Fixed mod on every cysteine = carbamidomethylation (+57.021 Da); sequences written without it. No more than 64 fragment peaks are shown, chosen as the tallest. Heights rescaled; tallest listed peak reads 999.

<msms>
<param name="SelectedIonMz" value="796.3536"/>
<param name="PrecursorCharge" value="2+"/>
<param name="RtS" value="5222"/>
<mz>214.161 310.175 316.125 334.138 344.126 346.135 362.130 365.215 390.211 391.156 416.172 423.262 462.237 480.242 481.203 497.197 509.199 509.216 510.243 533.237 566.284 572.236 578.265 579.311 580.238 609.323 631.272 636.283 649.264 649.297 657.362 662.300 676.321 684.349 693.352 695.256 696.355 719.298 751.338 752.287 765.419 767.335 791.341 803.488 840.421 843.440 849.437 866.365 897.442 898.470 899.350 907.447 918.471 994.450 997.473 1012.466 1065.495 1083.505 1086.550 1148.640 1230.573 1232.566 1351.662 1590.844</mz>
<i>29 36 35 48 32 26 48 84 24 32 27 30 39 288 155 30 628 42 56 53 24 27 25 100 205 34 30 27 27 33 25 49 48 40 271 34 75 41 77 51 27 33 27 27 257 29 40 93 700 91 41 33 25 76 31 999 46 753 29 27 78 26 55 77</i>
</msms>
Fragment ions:
- y3 +FAK, 365.22
- y4 +D, 480.24
- y5 +V, 579.31
- y6 +N, 693.35
- y7 +F, 840.42
- y8 +G, 897.44
- y9 +D, 1012.47
- y10 +A, 1083.51
- y11 +F, 1230.57
- b3 +[Gln->pyro-Glu]-QSY, 362.13
- b4 +F, 509.20
- b5 +A, 580.24
- b6 +D, 695.26
- b7 +G, 752.29
- b8 +F, 899.35
- y4-H2O, 462.24
- y6-NH3, 676.32
- y9-H2O, 994.45
- y10-H2O, 1065.50
- b3-H2O, 344.13
- a3, 334.14
- a4, 481.20
- int FADG, 391.16
- int YFAD, 497.20
Ranked matches:
1. [Gln->pyro-Glu]-QSYFADGFNVDFAK - 99%
Formula: C75H98N16O23; Calculated monoisotopic mass: 1590.6991 Da; Bonds covered: 9 of 13; Protein: Thyroxine-binding globulin (LOC116062601, A0A8D0DAL9); Protein positions: 160-173; Observed mass: 1590.693 Da; Residues the ladder does not order: Q1-Y3, F12-K14

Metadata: Enzymatic digestion was performed using trypsin. Recorded on timsTOF Pro.